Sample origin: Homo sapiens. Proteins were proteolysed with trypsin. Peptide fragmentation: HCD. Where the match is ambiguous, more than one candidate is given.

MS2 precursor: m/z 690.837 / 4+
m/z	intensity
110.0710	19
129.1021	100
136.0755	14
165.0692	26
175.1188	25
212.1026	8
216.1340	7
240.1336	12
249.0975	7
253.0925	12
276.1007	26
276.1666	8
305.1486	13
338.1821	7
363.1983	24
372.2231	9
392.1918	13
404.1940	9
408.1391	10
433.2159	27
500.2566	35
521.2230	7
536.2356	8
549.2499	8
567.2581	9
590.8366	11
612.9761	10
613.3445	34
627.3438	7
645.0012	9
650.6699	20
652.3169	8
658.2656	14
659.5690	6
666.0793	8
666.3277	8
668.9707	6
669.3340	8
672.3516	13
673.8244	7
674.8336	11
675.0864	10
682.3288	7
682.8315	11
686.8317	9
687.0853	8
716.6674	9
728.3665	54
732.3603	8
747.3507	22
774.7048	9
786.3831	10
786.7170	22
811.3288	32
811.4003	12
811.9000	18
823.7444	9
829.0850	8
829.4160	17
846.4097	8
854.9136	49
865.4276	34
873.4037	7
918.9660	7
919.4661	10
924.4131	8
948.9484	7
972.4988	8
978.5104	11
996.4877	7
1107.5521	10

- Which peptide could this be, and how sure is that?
  M[+15.9949]QKYEDIKSKEEQELHDIHSTR
ID confidence: 99%
Alternative assignments: n/a

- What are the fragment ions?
  y6 at 728.3665, y14^2+ at 854.9136, y4 at 500.2566, y7 at 865.4276, y5 at 613.3445, b6 at 811.3288, y7^2+ at 433.2159, b2 at 276.1007, y1 at 175.1188, y3 at 363.1983, y12^2+ at 747.3507, y19^3+ isotope at 786.7170, y16^3+ at 650.6699, imm. H at 110.0710, y13^2+ isotope at 811.9000, y20^3+ isotope at 829.4160, imm. Y at 136.0755, HD internal at 253.0925, y13^2+ at 811.4003, parent-64^4+ at 674.8336, y11^2+ at 682.8315, y8 at 978.5104, y15^3+ at 612.9761, y9 at 1107.5521, parent-64^4+ isotope at 675.0864, y19^3+ at 786.3831, y15^2+ isotope at 919.4661, YED internal at 408.1391, b4 at 567.2581, b3 at 404.1940, b17^3+ at 716.6674, KYED internal at 536.2356, y20^3+ at 829.0850, b2-64 at 212.1026, y14-17^2+ at 846.4097, y2 at 276.1666, b7 at 924.4131, b4-18 at 549.2499, IHS internal at 338.1821, y15^2+ at 918.9660, y11-18^2+ at 673.8244, KS internal at 216.1340, YEDI internal at 521.2230

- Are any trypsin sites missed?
  3 in total, after K3, K8 and K10.